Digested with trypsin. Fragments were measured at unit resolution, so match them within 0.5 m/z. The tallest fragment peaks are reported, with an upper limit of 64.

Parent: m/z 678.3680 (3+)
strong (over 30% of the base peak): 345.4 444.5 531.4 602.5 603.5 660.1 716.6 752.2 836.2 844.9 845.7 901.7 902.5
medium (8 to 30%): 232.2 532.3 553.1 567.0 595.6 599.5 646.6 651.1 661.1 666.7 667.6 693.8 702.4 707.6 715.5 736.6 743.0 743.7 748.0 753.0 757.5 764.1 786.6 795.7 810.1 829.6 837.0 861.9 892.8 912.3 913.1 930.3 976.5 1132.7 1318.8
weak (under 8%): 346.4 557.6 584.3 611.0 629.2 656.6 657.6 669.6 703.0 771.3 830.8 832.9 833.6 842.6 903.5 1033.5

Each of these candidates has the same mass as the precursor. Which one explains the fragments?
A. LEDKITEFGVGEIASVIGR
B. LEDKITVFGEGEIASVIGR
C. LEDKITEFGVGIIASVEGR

A fits best. b and y ions matched in the spectrum: 22 for A, 19 for B and 15 for C.

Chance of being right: 99%
Identified fragments: 232.2 = y2, 345.4 = y3, 444.5 = y4, 531.4 = y5, 602.5 = y6, 715.5 = y7, 599.5 = b5, 829.6 = b7, 976.5 = b8, 1033.5 = b9, 1132.7 = b10, 567.0 = b10(2+), 595.6 = b11(2+), 1318.8 = b12, 660.1 = b12(2+), 716.6 = b13(2+), 752.2 = b14(2+), 795.7 = b15(2+), 844.9 = b16(2+), 930.3 = b18(2+), 651.1 = b12-H2O(2+), 707.6 = b13-H2O(2+), 786.6 = b15-H2O(2+), 836.2 = b16-H2O(2+), 892.8 = b17-H2O(2+), 901.7 = y9 or b17(2+), 532.3 = y5 M+1, 603.5 = y6 M+1, 830.8 = b7 M+1